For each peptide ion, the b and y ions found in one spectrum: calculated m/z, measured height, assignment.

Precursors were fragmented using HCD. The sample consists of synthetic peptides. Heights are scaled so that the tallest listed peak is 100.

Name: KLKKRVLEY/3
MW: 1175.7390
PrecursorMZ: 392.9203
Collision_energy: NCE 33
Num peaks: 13
182.081 100 y1
242.186 9 b2
327.742 3 b5^2+
370.281 5 b3
377.277 4 b6^2+
433.819 22 b7^2+
468.287 6 y7^2+
498.340 34 b8^2+
524.829 8 y8^2+
679.377 3 y5
807.472 8 y6
866.630 2 b7
935.567 3 y7

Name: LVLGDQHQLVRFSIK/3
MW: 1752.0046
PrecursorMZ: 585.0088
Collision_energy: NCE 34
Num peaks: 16
147.113 54 y1
213.160 38 b2
260.197 10 y2
494.297 7 y4
564.338 16 y9^2+
628.367 17 y10^2+
650.398 7 y5
685.881 11 y11^2+
714.391 44 y12^2+
749.467 5 y6
770.933 100 y13^2+
820.468 22 y14^2+
862.551 14 y7
891.468 8 b8
990.609 15 y8
1127.668 9 y9

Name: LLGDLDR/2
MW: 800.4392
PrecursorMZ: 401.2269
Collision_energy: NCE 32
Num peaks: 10
175.119 32 y1
227.175 7 b2
284.197 1 b3
290.146 2 y2
344.685 1 y6^2+
399.224 1 b4
403.230 40 y3
518.257 5 y4
575.278 100 y5
688.362 33 y6

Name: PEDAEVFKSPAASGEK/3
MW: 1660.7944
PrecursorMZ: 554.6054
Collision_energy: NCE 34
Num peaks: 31
147.113 19 y1
227.103 24 b2
330.172 35 y7^2+
333.177 10 y3
342.130 35 b3
373.688 5 y8^2+
413.167 19 b4
420.209 22 y4
437.735 6 y9^2+
491.246 26 y5
502.240 9 b9^2+
511.269 4 y10^2+
542.209 52 b5
560.803 4 y11^2+
562.283 25 y6
625.325 5 y12^2+
641.278 33 b6
659.336 100 y7
660.843 8 y13^2+
718.357 26 y14^2+
746.368 86 y8
782.878 25 y15^2+
788.346 9 b7
874.463 26 y9
916.441 3 b8
1003.473 3 b9
1021.531 22 y10
1120.600 6 y11
1242.600 1 b12
1249.642 1 y12
1320.679 1 y13

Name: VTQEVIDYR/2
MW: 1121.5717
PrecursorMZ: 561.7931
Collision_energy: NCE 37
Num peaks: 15
175.119 9 y1
201.123 8 b2
283.650 1 y4^2+
329.182 2 b3
333.184 1 y5^2+
338.182 100 y2
453.209 15 y3
458.225 5 b4
512.259 1 y8^2+
557.293 1 b5
566.293 17 y4
665.362 22 y5
794.404 28 y6
922.463 15 y7
1023.511 6 y8

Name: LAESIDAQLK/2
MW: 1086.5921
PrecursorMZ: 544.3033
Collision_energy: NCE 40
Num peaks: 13
147.113 35 y1
185.128 100 b2
260.197 38 y2
314.171 8 b3
344.205 2 y6^2+
388.255 19 y3
401.203 5 b4
459.293 52 y4
574.320 52 y5
687.404 19 y6
774.436 36 y7
903.478 27 y8
974.515 22 y9

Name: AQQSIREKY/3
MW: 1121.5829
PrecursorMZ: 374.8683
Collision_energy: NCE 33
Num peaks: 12
182.081 71 y1
200.103 31 b2
298.164 9 y4^2+
310.176 15 y2
354.706 9 y5^2+
398.222 27 y6^2+
439.219 4 y3
462.251 8 y7^2+
595.320 49 y4
708.404 36 y5
795.436 100 y6
923.495 8 y7